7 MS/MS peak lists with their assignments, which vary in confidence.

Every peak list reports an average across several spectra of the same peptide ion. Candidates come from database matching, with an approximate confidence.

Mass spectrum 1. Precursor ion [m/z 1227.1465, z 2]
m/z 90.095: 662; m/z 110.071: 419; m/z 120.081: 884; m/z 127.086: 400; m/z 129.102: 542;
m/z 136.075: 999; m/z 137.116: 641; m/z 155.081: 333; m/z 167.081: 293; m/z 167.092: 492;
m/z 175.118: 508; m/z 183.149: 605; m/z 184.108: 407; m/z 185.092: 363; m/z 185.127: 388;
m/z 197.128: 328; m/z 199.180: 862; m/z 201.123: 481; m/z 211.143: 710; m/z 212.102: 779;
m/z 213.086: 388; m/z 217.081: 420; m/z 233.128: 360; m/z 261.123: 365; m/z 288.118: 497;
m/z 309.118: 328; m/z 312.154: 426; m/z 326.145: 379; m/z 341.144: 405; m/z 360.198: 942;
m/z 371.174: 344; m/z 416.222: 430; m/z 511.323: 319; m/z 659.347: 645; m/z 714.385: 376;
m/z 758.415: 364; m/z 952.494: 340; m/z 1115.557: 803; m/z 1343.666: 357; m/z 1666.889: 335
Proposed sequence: LLLS[+57.0215]EACPLILDYH[+57.0215]VALDNAR
Confidence: 90%
Protein: Adenylosuccinate synthetase (purA, P0A7D4)
Annotated peaks: H immonium at 110.071, Y immonium at 136.075, y1 at 175.118, a2 at 199.180, y3 at 360.198, y6 at 659.347, y7 at 758.415, y8 at 952.494, y9 at 1115.557, y11 at 1343.666, y14 at 1666.889

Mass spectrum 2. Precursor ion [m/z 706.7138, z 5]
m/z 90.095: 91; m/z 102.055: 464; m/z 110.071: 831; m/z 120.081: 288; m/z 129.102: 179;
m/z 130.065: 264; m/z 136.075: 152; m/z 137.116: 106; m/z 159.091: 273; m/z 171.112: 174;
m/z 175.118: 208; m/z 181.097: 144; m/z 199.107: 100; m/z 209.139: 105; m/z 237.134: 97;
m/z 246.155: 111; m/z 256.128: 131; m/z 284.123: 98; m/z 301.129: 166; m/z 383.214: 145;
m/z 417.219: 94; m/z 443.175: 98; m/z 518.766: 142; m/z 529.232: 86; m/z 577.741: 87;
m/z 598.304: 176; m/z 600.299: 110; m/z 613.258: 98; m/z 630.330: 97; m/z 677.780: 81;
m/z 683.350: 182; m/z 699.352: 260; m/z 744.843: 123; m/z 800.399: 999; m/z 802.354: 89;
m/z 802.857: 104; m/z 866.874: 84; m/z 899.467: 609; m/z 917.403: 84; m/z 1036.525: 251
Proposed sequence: RM[+15.9949]AEENK[+8.0142]WTDNAEPTEDSSDYHVTTSQHAR
Confidence: 70%
Close rivals: RMAEENK[+8.0142]W[+15.9949]TDNAEPTEDSSDYHVTTSQHAR (20%)
Positional isomers that this scan does not fully resolve.
Protein: Translation initiation factor IF-2 (infB, P0A705)
Annotated peaks (best match): E immonium at 102.055, H immonium at 110.071, Y immonium at 136.075, W immonium at 159.091, int PT-CO at 171.112, y1 at 175.118, int PT-H2O at 181.097, int PT at 199.107, int HV-CO at 209.139, int HV at 237.134, y2 at 246.155, int YH at 301.129, y3 at 383.214, int PTED at 443.175, y9++ at 518.766, y5 at 598.304, y10++ at 600.299, y6 at 699.352, y13++ at 744.843, y7 at 800.399, y14++ at 802.354, y14++ 13C at 802.857, y15++ at 866.874, y8 at 899.467, y16++ at 917.403, y9 at 1036.525

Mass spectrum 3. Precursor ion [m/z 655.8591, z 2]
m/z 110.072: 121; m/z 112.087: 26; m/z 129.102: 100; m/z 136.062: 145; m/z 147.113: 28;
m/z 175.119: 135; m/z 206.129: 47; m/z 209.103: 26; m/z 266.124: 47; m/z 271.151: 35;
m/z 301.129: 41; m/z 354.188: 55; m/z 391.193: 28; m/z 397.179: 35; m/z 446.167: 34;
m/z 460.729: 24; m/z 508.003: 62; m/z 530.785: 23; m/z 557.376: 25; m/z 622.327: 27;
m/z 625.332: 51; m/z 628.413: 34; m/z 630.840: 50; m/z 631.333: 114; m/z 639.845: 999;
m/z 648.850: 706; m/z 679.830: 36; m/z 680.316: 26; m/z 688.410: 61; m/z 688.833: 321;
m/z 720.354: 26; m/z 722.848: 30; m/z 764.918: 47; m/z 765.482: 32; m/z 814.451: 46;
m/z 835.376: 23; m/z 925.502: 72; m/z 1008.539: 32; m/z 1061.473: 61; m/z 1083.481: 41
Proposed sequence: GGRT[+14.0157]C[+57.0215]HAAI[+14.0157]IAR
Confidence: 90%
Protein: Phosphoenolpyruvate synthase (ppsA, P23538)
Annotated peaks: H immonium at 110.072, R-NH3 immonium at 112.087, y1 at 175.119, b3 at 271.151, y5 at 557.376, y6 at 628.413, y8 at 925.502

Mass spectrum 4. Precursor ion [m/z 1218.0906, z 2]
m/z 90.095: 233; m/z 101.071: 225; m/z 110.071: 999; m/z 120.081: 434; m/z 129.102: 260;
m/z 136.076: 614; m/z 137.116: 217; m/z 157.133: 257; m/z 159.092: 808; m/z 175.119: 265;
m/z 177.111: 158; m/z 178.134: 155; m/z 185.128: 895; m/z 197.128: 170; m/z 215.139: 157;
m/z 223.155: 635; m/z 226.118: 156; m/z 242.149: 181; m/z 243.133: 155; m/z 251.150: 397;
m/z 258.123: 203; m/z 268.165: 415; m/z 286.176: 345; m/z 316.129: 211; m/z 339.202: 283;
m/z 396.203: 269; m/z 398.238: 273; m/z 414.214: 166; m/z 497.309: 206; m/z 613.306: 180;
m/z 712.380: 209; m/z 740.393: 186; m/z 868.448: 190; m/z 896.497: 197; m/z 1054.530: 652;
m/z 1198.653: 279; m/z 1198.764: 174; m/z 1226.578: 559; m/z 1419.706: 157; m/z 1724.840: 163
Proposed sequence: LATAWEGFTK[+57.0215]GDWQNEVNVR[+57.0215]
Confidence: 35%
Close rivals: LATAWEGFTKGDWQNE[+57.0215]VNVR[+57.0215] (10%); LATAWEGFTKGD[+57.0215]WQNEVNVR[+57.0215] (5%); LATAWE[+57.0215]GFTKGDWQNEVNVR[+57.0215] (5%); something unlisted (45%)
Positional isomers that this scan does not fully resolve.
Annotated peaks (best match): Q immonium at 101.071, F immonium at 120.081, a2 at 157.133, W immonium at 159.092, b2 at 185.128, b3-H2O at 268.165, b3 at 286.176, b4-H2O at 339.202

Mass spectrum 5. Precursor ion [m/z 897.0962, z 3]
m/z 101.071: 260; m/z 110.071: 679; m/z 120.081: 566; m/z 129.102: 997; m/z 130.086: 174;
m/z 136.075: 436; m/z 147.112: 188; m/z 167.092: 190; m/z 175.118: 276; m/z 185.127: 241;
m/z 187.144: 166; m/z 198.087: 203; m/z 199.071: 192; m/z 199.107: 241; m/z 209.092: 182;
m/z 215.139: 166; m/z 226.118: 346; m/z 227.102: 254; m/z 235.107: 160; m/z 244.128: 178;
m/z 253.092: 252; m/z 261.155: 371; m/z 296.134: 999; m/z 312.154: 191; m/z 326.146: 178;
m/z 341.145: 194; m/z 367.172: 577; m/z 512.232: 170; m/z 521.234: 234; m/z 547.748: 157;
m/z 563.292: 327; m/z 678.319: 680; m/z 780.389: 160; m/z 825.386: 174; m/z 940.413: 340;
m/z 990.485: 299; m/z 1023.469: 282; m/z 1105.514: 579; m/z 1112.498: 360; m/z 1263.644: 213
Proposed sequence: [+58.0055]-THAPVDFDTAVASTITSHDAGYINK
Confidence: 60%
Close rivals: something unlisted (40%)
Annotated peaks: H immonium at 110.071, F immonium at 120.081, y1-H2O at 129.102, y1-NH3 at 130.086, Y immonium at 136.075, y1 at 147.112, y2-NH3 at 244.128, y2 at 261.155, int PVD at 312.154, int TSH at 326.146, y7 at 780.389, y10 at 1105.514

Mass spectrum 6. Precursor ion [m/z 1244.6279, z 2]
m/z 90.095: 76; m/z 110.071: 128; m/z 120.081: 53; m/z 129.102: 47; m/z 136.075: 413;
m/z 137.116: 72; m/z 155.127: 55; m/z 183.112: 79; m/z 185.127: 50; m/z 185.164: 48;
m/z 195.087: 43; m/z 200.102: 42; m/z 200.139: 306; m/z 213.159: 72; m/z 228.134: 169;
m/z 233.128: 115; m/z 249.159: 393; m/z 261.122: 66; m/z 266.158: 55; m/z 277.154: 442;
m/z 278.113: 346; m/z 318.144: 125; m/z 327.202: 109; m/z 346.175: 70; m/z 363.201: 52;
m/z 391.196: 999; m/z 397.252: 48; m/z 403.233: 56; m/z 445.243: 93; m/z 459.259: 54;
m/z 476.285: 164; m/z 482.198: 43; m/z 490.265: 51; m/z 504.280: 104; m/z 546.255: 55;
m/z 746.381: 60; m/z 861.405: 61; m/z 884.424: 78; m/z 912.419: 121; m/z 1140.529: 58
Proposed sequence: LYNIVPYGIDATGHIDYADLEK[+8.0142]
Confidence: 90%
Protein: Serine hydroxymethyltransferase (glyA, P0A825)
Annotated peaks: H immonium at 110.071, Y immonium at 136.075, y1-H2O at 137.116, y1 at 155.127, int IV-CO at 185.164, int GH at 195.087, int NI-CO at 200.139, int IV at 213.159, int NI at 228.134, int PY-CO at 233.128, a2 at 249.159, int PY at 261.122, y2-H2O at 266.158, b2 at 277.154, int YN at 278.113, int PYG at 318.144, int NIV at 327.202, a3 at 363.201, b3 at 391.196, y3 at 397.252, a4 at 476.285, int YNIV at 490.265, b4 at 504.280, int PYGID at 546.255, y6 at 746.381, y7 at 861.405

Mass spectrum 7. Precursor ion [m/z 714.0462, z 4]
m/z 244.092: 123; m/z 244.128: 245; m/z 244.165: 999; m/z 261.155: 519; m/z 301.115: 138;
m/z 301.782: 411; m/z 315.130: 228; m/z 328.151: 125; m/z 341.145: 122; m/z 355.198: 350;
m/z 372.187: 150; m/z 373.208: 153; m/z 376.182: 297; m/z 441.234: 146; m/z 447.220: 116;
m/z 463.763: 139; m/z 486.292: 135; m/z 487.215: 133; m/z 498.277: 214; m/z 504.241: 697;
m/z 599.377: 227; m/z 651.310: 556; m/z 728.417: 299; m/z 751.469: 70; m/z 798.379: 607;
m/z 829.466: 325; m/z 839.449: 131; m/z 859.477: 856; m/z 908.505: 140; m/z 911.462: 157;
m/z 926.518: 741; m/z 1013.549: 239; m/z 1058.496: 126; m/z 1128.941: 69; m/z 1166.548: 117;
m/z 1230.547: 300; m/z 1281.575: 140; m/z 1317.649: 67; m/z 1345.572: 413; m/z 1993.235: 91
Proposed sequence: S[+79.9663]PDQYGDNC[+57.0215]EVCGATYSPTELIEPK
Confidence: 40%
Close rivals: SPDQY[+79.9663]GDNC[+57.0215]EVCGATYSPTELIEPK (20%); SPDQYGDNC[+57.0215]EVCGATY[+79.9663]SPTELIEPK (15%); SPDQYGDNC[+57.0215]EVCGATYS[+79.9663]PTELIEPK (5%); something unlisted (20%)
Positional isomers that this scan does not fully resolve.
Protein: Methionine--tRNA ligase (metG, P00959)
Annotated peaks (best match): y2 at 244.165, int PTE at 328.151, int PDQ at 341.145, y3-H2O at 355.198, y3 at 373.208, int PTEL at 441.234, y8++ at 463.763, y4 at 486.292, y9-H2O++ at 498.277, y5 at 599.377, y6 at 728.417, y7 at 829.466, y8-H2O at 908.505, y8 at 926.518, y9 at 1013.549

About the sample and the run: Taxon: Escherichia coli. Ions fragmented via HCD.